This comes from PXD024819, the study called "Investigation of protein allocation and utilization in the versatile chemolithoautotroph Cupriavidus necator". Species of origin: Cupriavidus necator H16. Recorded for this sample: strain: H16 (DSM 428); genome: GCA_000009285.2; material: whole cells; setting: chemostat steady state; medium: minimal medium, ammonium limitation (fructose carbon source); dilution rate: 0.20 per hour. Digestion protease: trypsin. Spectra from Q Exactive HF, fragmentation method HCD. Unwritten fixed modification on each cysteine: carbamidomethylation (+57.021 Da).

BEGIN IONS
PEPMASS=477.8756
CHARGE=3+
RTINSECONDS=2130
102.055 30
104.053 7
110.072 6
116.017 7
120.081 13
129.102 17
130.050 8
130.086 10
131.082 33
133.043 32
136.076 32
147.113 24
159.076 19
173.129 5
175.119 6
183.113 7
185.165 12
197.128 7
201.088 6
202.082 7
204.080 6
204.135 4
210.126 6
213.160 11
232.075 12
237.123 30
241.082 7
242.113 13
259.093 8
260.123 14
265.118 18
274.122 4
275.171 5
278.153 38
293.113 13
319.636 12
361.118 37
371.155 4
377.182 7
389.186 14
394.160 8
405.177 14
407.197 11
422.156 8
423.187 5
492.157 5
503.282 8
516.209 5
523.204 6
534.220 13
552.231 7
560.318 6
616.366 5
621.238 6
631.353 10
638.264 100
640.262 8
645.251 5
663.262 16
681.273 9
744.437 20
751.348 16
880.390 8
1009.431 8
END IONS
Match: SATYEEICAEMK
Confidence in the match: 0.99
PTMs: only the fixed ones
Formula: C59H94N14O23S2
Cleavages seen: 9 of 11
From protein: Glyceraldehyde-3-phosphate dehydrogenase (gapA, Q0K700)
Residues: 251-262
Protein's organism: Cupriavidus necator
Stretches of unproven order: S1-A2, C8-A9
Identified fragments: {"102.055": "immonium E", "104.053": "immonium M", "129.102": "y1-H2O", "130.086": "y1-NH3", "131.082": "a2", "133.043": "immonium C(cam)", "136.076": "immonium Y", "147.113": "y1", "159.076": "b2", "201.088": "int AE", "204.080": "int CA-CO", "232.075": "int CA", "237.123": "int TY-CO", "241.082": "int EE-H2O", "242.113": "b3-H2O", "259.093": "int EE", "260.123": "b3", "265.118": "int TY", "274.122": "int IC", "278.153": "y2", "293.113": "int YE", "319.636": "y5^2", "361.118": "int CAE", "389.186": "y3-H2O", "394.160": "int TYE", "405.177": "b4-H2O", "407.197": "y3", "422.156": "int YEE", "423.187": "b4", "492.157": "int CAEM", "523.204": "int TYEE", "534.220": "b5-H2O", "552.231": "b5", "621.238": "y5-NH3", "638.264": "y5", "663.262": "b6-H2O", "681.273": "b6", "751.348": "y6", "880.390": "y7", "1009.431": "y8"}